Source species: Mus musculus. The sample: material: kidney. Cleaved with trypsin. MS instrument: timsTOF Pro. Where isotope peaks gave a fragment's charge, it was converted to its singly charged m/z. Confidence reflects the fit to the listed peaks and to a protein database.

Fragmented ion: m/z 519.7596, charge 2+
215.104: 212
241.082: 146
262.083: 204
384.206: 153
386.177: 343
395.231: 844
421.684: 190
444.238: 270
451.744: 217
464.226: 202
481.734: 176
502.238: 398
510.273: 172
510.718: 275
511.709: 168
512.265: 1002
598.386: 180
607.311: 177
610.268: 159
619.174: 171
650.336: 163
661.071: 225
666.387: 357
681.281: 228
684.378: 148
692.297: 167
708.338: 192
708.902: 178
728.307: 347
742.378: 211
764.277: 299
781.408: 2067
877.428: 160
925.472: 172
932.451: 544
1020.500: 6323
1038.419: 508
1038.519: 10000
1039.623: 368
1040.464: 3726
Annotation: 241.082: b2-17, 395.231: y3, 666.387: y5, 728.307: b6-17, 781.408: y6
Best hit: QEDGK(hib)TFK [tentative]
Observed mass: 1037.505 Da